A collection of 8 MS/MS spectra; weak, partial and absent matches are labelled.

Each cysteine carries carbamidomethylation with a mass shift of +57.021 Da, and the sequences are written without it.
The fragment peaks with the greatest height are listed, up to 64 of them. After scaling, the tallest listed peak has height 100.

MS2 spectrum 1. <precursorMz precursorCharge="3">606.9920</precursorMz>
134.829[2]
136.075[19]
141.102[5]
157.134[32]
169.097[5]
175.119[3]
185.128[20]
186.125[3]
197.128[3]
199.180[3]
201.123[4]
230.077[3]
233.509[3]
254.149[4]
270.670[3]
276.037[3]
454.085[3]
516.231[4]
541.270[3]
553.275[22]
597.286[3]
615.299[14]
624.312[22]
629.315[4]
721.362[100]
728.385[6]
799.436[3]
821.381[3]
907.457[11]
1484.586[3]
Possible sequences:
#1 ALVDTDIAISVPAGTYGR, probable, 90%
Matched intensity: 85%
Backbone bonds with an ion: 8 of 17
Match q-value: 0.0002
Marked peaks:
- y(7), 721.36
- a(2), 157.13
- y(6), 624.31
- y(5), 553.28
- b(2), 185.13
- Imm-Y, 136.08
- b(6), 615.30
- y(9), 907.46
- b(7), 728.39
- internal PA-CO, 141.10
- internal PA, 169.10
- internal IS, 201.12
- y(1), 175.12
- internal VP, 197.13
- b(6)-H2O, 597.29

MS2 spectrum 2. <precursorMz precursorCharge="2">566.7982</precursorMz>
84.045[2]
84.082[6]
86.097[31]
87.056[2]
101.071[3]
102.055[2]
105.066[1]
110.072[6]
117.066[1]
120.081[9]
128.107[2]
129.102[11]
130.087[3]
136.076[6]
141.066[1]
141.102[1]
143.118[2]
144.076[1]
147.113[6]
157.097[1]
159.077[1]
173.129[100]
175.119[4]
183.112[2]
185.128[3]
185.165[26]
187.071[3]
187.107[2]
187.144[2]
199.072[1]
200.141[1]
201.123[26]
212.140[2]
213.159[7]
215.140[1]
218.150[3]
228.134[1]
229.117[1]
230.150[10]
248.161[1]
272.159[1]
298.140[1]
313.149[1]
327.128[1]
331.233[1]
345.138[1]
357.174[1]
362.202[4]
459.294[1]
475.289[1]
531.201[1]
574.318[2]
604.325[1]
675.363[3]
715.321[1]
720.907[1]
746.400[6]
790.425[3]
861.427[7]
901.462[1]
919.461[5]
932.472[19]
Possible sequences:
#1 SIADATDQLAK, confident, 99%
Matched intensity: 68%
Backbone bonds with an ion: 9 of 10
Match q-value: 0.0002
Marked peaks:
- a(2), 173.13
- Imm-L/I, 86.10
- b(2), 201.12
- y(9), 932.47
- y(1)-H2O, 129.10
- y(8), 861.43
- y(1), 147.11
- y(7), 746.40
- Imm-K-NH3, 84.08
- internal AD, 187.07
- y(2), 218.15
- y(6), 675.36
- internal IA, 185.13
- Imm-Q, 101.07
- y(1)-NH3, 130.09
- b(2)-H2O, 183.11
- Imm-Q-NH3, 84.05
- y(5), 574.32
- internal AD-CO, 159.08
- y(3), 331.23
- y(4), 459.29
- y(2)-H2O, 200.14
- internal TDQ-H2O, 327.13
- b(3), 272.16
- internal DQL, 357.17
- internal TDQ, 345.14

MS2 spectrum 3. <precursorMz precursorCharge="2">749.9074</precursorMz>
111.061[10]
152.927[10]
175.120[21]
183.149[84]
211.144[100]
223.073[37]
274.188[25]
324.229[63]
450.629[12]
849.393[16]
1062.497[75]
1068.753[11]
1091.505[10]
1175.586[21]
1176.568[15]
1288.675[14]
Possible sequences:
#1 LPIIGGVQCEGVTR, probable, 90%
Matched intensity: 75%
Backbone bonds with an ion: 5 of 13
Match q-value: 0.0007
Marked peaks:
- b(2), 211.14
- a(2), 183.15
- y(10), 1062.50
- b(3), 324.23
- y(1), 175.12
- y(11), 1175.59
- y(7), 849.39
- y(12), 1288.68

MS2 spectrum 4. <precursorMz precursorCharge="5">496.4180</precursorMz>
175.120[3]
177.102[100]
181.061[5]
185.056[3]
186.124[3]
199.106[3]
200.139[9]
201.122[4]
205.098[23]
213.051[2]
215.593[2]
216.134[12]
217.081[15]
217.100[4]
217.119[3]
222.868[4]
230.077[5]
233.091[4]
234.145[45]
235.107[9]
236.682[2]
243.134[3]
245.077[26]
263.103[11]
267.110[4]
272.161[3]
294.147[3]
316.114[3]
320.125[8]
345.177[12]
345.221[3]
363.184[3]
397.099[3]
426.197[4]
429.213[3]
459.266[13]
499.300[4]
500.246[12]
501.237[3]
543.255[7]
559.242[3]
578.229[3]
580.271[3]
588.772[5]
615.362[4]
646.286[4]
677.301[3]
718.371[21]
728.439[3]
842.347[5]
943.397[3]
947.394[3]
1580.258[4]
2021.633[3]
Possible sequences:
#1 FGFDEAKDNYDNAYRGDHESK, probable, 90%
Matched intensity: 70%
Backbone bonds with an ion: 7 of 20
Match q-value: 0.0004
Marked peaks:
- a(2), 177.10
- y(2), 234.15
- internal DE, 245.08
- b(2), 205.10
- internal ES, 217.08
- y(2)-H2O, 216.13
- y(4), 500.25
- y(3)-H2O, 345.18
- internal FD, 263.10
- internal AK, 200.14
- internal AY, 235.11
- internal GFD, 320.13
- y(14)++, 842.35
- y(10)++, 588.77
- internal DN, 230.08
- internal HE, 267.11
- y(11)++, 646.29
- b(5)-H2O, 578.23
- internal DEA, 316.11
- y(2)-NH3, 217.12
- y(3), 363.18

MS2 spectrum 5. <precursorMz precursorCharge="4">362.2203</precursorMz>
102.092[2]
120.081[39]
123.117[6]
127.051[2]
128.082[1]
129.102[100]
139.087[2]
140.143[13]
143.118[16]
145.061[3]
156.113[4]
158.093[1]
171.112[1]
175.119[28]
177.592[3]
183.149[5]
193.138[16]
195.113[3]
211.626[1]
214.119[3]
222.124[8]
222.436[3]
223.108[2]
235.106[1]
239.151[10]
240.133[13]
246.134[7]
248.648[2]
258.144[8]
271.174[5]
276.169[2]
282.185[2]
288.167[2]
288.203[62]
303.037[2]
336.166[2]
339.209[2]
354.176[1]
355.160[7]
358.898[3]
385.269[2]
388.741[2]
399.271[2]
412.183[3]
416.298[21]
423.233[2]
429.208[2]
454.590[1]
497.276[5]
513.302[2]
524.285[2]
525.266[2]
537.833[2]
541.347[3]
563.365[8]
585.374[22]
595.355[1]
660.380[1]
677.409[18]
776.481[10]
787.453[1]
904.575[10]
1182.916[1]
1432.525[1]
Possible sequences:
#1 KTFDGLLNIRIR, possible, 45%
#2 other, possible, 55%
Marked peaks:
- y(2), 288.20
- Imm-F, 120.08
- y(1), 175.12
- y(2)-NH3, 271.17
- y(1)-NH3, 158.09

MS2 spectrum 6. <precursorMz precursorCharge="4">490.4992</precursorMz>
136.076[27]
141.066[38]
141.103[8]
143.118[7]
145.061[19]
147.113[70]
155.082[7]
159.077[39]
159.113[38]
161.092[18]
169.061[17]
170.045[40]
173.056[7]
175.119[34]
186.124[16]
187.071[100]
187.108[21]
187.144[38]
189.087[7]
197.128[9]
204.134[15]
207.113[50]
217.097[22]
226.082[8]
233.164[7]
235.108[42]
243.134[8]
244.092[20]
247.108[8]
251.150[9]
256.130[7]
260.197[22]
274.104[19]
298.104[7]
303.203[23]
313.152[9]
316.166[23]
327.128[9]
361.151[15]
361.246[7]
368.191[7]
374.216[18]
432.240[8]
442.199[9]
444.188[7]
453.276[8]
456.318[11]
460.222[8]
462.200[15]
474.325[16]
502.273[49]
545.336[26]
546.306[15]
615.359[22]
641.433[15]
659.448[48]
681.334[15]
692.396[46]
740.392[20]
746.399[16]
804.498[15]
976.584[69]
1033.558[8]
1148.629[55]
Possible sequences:
#1 FSVSGEGEGDATYGKLTLK, probable, 90%
Matched intensity: 40%
Backbone bonds with an ion: 6 of 18
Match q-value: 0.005
Marked peaks:
- y(1), 147.11
- y(9)-H2O, 976.58
- y(11)-H2O, 1148.63
- a(2), 207.11
- y(6), 659.45
- b(2), 235.11
- Imm-Y, 136.08
- b(3)-H2O, 316.17
- b(2)-H2O, 217.10
- y(2), 260.20
- internal GEG, 244.09
- internal SGE, 274.10
- y(4), 474.33
- y(6)-H2O, 641.43
- y(10)-H2O++, 546.31
- y(7)-H2O, 804.50
- y(4)-H2O, 456.32
- b(5)-H2O, 460.22
- y(8)-H2O++, 453.28
- internal GEG-H2O, 226.08
- y(3), 361.25

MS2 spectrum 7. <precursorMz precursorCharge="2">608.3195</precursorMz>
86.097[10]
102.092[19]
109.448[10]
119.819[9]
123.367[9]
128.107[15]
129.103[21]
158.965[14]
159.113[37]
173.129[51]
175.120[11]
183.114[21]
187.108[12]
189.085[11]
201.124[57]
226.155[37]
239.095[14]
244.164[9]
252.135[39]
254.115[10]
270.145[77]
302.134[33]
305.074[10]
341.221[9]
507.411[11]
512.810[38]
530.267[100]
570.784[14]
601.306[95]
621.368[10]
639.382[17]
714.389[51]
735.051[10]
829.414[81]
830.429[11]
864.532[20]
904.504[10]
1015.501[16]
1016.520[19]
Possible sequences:
#1 VTSVDIAPNSGR, confident, 99%
Matched intensity: 62%
Backbone bonds with an ion: 6 of 11
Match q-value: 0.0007
Marked peaks:
- y(5), 530.27
- y(6), 601.31
- y(8), 829.41
- b(3)-H2O, 270.15
- b(2), 201.12
- y(7), 714.39
- a(2), 173.13
- internal SV-CO, 159.11
- internal SVD, 302.13
- b(2)-H2O, 183.11
- internal SV, 187.11
- y(1), 175.12
- internal TS, 189.09
- Imm-L/I, 86.10

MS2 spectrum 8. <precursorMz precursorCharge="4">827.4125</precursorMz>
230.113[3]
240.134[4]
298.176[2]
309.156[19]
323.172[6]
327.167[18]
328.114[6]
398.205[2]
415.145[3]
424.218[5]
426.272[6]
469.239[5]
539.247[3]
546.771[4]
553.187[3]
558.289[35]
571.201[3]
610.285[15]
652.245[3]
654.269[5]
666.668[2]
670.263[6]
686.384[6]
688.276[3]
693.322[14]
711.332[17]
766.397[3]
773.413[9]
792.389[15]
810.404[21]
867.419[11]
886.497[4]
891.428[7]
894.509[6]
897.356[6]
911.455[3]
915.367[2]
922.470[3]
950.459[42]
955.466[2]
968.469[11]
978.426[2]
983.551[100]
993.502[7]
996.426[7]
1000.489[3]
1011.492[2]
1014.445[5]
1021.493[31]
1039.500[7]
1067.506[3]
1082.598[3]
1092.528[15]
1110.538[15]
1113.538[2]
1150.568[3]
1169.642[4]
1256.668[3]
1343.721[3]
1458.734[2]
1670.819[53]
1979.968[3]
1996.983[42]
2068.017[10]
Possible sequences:
#1 TVPPQTGETVGTAAPTQPDDSSSVPLSKPGGEKA, probable, 90%
Matched intensity: 70%
Backbone bonds with an ion: 15 of 33
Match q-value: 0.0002
Marked peaks:
- y(10), 983.55
- y(17), 1670.82
- y(19)++, 950.46
- y(20), 1996.98
- y(6), 558.29
- b(8), 810.40
- internal PQT-H2O, 309.16
- internal PQT, 327.17
- internal PPQTGE, 610.29
- b(8)-H2O, 792.39
- y(21), 2068.02
- y(8), 773.41
- y(18)-NH3++, 891.43
- internal PDD, 328.11
- internal PPQ, 323.17
- y(7), 686.38
- internal PLSK, 426.27
- internal PGGEK, 469.24
- internal PPQT, 424.22
- internal PTQPDD, 654.27
- y(12), 1169.64
- y(9), 886.50
- internal AAP, 240.13
- y(20)-NH3, 1979.97
- y(14), 1343.72
- b(9), 911.46
- internal PTQPD, 539.25
- internal QT, 230.11
- internal PDDS, 415.15
- b(12)-H2O, 1150.57
- internal APTQ, 398.21
- b(3), 298.18
- y(15), 1458.73

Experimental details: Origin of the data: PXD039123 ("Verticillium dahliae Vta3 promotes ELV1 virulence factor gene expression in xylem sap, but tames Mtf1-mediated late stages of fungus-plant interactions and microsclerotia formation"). Taxonomy: Verticillium dahliae JR2. Cleaved with trypsin. What were the spectra measured on? Q Exactive HF. These are deconvoluted peaks, so an ion of higher charge, the precursor included, can appear at its 1+ m/z.